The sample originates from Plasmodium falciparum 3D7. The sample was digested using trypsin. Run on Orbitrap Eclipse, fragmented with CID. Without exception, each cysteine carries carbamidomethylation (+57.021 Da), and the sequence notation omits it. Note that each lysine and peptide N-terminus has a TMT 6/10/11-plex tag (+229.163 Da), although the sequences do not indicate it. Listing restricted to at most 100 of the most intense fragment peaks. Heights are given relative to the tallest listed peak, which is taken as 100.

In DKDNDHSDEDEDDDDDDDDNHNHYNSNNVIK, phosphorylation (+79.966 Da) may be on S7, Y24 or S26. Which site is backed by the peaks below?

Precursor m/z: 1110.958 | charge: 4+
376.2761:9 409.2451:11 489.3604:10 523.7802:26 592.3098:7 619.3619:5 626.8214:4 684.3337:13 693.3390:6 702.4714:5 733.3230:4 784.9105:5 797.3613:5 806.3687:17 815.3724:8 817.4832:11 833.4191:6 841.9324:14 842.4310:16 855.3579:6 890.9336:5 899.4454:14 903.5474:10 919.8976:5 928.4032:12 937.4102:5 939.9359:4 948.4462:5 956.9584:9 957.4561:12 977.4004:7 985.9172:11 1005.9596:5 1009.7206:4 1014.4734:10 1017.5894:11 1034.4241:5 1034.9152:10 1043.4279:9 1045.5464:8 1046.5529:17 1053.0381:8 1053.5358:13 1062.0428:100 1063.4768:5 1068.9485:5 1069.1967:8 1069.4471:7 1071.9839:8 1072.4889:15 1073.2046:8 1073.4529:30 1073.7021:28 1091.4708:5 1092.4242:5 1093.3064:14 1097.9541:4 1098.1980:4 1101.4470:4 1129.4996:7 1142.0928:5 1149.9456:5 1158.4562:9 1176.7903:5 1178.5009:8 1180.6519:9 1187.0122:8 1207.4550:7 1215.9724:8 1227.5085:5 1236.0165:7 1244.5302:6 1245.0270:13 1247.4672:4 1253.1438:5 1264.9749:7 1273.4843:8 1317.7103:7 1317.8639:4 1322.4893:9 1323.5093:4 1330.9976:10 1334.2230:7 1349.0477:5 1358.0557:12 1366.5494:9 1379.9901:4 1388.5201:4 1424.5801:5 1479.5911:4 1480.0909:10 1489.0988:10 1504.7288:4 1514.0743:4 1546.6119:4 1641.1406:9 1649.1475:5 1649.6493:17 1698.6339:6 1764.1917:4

With the modification on S7 there is a fit to y12^2 at 841.9324, y13^2 at 899.4454 and y15^2 at 1014.4734; with it on Y24 there is not. y12^2 at 841.9324, y13^2 at 899.4454 and y7 at 1017.5894: consistent with S7, not with S26. The modification is on S7: DKDNDHS(ph)DEDEDDDDDDDDNHNHYNSNNVIK.

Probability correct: 0.98
Interpreted peaks: y1 at 376.2761, b3^2 at 409.2451, y2 at 489.3604, b5^2 at 523.7802, b6^2 at 592.3098, b7-98^2 at 626.8214, b8-98^2 at 684.3337, y4 at 702.4714, b8^2 at 733.3230, y11^2 at 784.9105, b10-98^2 at 806.3687, b3 at 817.4832, y12-17^2 at 833.4191, y12^2 at 841.9324, y12^2 M+1 at 842.4310, b10^2 at 855.3579, y13-17^2 at 890.9336, y13^2 at 899.4454, y6 at 903.5474, b12-98^2 at 928.4032, y14-17^2 at 948.4462, y14^2 at 956.9584, y14^2 M+1 at 957.4561, b12^2 at 977.4004, b13-98^2 at 985.9172, y15-17^2 at 1005.9596, y15^2 at 1014.4734, y7 at 1017.5894, b13^2 at 1034.9152, b14-98^2 at 1043.4279, b5 at 1046.5529, y16-17^2 at 1063.4768, y16^2 at 1071.9839, y16^2 M+1 at 1072.4889, b14^2 at 1092.4242, y17^2 at 1129.4996, b24^3 at 1142.0928, b16-98^2 at 1158.4562, y18-17^2 at 1178.5009, y8 at 1180.6519, y18^2 at 1187.0122, b16^2 at 1207.4550, b17-98^2 at 1215.9724, y19-17^2 at 1236.0165, y19^2 at 1244.5302, y19^2 M+1 at 1245.0270, b18-98^2 at 1273.4843, y9 at 1317.7103, b19-98^2 at 1330.9976, y21-17^2 at 1358.0557, b19^2 at 1379.9901, y23-18^2 at 1479.5911, y23-17^2 at 1480.0909, y26-98^2 at 1649.1475, y26-98^2 M+1 at 1649.6493